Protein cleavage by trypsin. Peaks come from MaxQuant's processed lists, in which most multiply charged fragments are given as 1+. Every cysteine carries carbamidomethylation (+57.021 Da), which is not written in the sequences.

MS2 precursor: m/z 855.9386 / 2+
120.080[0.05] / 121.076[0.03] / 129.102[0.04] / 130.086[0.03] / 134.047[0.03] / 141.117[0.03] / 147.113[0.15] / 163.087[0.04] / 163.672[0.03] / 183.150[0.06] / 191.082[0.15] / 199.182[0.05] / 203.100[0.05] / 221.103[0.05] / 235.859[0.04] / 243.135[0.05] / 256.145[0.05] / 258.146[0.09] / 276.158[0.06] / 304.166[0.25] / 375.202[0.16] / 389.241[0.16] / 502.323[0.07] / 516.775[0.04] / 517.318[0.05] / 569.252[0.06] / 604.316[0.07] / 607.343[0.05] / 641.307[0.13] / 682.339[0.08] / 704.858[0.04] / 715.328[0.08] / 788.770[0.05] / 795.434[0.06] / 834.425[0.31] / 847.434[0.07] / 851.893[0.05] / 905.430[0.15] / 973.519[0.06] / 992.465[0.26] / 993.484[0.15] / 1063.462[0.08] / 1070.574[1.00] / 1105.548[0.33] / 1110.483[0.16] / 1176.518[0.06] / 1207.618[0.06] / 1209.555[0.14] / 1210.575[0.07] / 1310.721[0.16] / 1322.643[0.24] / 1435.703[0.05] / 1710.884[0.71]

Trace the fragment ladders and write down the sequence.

The precursor at m/z 855.9386 with charge 2+ has a neutral mass of 1709.863 Da.

Reading the y ions from the C-terminus, with water plus a proton (19.018) as the start:
y1 147.113: +128.095 = K
y2 276.158: +129.045 = E
y3 389.241: +113.083 = L/I
y4 502.323: +113.082 = L/I
y? 973.519: +471.196 = a gap that this step does not resolve
y? 1070.574: +97.055 = P
y? 1207.618: +137.044 = H
Delta mass, final y ion to intact peptide (MH+): 503.25 = a gap that this step does not resolve

b-ion ladder, read starting at the N-terminus, from a single proton (1.007):
b1 191.082: +190.075 = F with the terminal +43.01
b2 304.166: +113.084 = L/I
b3 375.202: +71.036 = A
b5 641.307: +266.105 = perhaps E + H (order unknown)
b? 1110.483: +469.176 = a gap that this step does not resolve
b? 1209.555: +99.072 = V
b? 1322.643: +113.088 = L/I
From the last b ion to the whole peptide (MH+ - H2O): 370.22 = a gap that this step does not resolve

The complement of y 1207.618 lies 129.06 from b 375.202: E
The complement of y 973.519 lies 372.12 from b 1110.483: a gap that this step does not resolve

Result: (+43.01)-FLAEHP<372.12>VLLEK, incomplete where a mass is shown. Any L could be I.

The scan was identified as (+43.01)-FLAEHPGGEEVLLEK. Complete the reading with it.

372.12: GGEE, 372.128 by calculation
Calculated mass 1709.862 Da; observed 1709.863 Da.

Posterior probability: 0.90
Ion assignments: 147.11 y1; 276.16 y2; 389.24 y3; 502.32 y4; 973.52 y9; 1070.57 y10; 1207.62 y11; 604.32 y11²⁺; 191.08 b1; 304.17 b2; 375.20 b3; 641.31 b5; 1110.48 b10; 1209.56 b11; 1322.64 b12; 1435.70 b13; 129.10 y1-H2O; 130.09 y1-NH3; 258.15 y2-H2O; 163.09 a1; 847.43 p-NH3²⁺; 243.14 LE internal; 120.08 imm. F